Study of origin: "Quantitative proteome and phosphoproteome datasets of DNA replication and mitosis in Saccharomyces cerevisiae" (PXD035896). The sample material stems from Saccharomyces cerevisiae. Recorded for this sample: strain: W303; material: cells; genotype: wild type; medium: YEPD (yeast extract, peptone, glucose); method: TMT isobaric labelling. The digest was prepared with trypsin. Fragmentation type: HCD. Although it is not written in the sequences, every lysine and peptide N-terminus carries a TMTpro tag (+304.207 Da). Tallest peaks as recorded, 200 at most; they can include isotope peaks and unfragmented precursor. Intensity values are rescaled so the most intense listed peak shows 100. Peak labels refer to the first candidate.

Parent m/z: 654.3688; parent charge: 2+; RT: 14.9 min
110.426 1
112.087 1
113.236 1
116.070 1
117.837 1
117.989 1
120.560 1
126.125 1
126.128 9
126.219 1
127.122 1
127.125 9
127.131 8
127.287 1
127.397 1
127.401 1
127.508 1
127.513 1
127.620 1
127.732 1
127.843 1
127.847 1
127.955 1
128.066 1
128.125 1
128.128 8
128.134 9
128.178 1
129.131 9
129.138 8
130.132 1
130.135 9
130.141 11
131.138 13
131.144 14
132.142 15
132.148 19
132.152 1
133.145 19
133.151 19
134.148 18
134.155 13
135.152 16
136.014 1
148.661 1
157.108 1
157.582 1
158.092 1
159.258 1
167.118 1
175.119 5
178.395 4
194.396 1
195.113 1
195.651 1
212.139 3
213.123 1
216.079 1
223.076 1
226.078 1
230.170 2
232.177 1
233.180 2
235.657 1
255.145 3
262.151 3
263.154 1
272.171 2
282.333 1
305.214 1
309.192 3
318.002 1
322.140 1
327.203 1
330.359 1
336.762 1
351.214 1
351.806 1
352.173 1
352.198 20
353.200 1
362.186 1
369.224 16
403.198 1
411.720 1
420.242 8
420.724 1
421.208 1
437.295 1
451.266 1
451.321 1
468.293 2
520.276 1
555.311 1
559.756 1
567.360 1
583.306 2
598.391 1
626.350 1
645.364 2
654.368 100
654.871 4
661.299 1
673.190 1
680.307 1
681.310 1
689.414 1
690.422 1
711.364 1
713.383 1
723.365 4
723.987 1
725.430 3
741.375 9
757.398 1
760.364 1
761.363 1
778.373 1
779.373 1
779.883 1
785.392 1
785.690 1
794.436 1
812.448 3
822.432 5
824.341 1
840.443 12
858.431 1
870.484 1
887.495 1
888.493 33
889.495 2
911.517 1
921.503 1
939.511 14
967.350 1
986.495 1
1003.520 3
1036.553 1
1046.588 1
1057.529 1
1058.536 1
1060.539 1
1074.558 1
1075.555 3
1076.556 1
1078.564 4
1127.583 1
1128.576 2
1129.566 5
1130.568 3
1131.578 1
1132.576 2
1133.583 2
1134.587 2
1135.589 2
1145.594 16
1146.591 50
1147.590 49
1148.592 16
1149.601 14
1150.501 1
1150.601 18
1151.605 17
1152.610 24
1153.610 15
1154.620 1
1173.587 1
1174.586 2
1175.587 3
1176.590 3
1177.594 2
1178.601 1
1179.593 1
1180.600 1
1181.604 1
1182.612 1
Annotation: 112.09 is imm R-NH3, 126.13 is reporter ion, 126.13 is reporter ion, 127.12 is reporter ion, 127.13 is reporter ion, 127.13 is reporter ion, 128.13 is reporter ion, 128.13 is reporter ion, 128.13 is reporter ion, 129.13 is reporter ion, 129.14 is reporter ion, 130.13 is reporter ion, 130.14 is reporter ion, 130.14 is reporter ion, 131.14 is reporter ion, 131.14 is reporter ion, 132.14 is reporter ion, 132.15 is reporter ion, 132.15 is reporter ion, 133.15 is reporter ion, 133.15 is reporter ion, 134.15 is reporter ion, 134.16 is reporter ion, 135.15 is reporter ion, 157.11 is y1-H2O, 158.09 is y1-NH3, 167.12 is PP-CO internal, 175.12 is y1, 195.11 is PP internal, 255.15 is y2-NH3, 272.17 is y2, 305.21 is intact tag, 322.14 is YAS internal, 351.21 is y3-H2O, 352.20 is y3-NH3, 353.20 is y3-NH3 M+1, 369.22 is y3, 420.24 is b1, 421.21 is YASV internal, 451.27 is y4-NH3, 468.29 is y4, 555.31 is a2, 567.36 is y5, 583.31 is b2, 626.35 is a3, 645.36 is parent-H2O++, 654.37 is parent++, 654.87 is parent++ M+1, 713.38 is a4, 723.37 is b4-H2O, 725.43 is y7, 741.38 is b4, 812.45 is a5, 822.43 is b5-H2O, 840.44 is b5, 870.48 is y8-H2O, 888.49 is y8, 889.50 is y8 M+1, 911.52 is a6, 921.50 is b6-H2O, 939.51 is b6
Best candidate: DYASVVPPR - 99%
Calculated monoisotopic mass: 1306.7206 Da
Precursor error: +1.9 ppm
Intensity explained: 60%
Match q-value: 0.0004
Protein's organism: Saccharomyces cerevisiae
Stretches of unproven order: A3-S4